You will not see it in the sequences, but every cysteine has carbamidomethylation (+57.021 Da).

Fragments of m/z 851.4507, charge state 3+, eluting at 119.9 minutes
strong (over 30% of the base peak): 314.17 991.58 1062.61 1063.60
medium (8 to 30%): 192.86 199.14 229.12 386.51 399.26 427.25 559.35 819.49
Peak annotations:
199.14: b2+
229.12: internal DI
314.17: b3+
399.26: a4+
427.25: b4+
559.35: y5+
819.49: y7+
991.58: y9+
1062.61: y10+
Best candidate: VVDIFQSQGM[Oxidation]IQQATAFLLDALK (prob. 0.90)
Monoisotopic mass: 2551.3356 Da | Precursor error: -2.1 ppm | Share of listed intensity explained: 82% | Bonds covered: 7 of 22 | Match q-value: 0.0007 | Measured neutral mass: 2551.330 Da

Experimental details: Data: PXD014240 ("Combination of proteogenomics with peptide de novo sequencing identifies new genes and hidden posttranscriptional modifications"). Sample source (organism): Sordaria macrospora. Sample conditions: strain: R19027 (wild type); genotype: wild type; genome: PRJNA391581; material: mycelium; time: 7 days; medium: BMM liquid medium; method: trypsin digestion, pH 8. Peptides were generated by digestion with trypsin.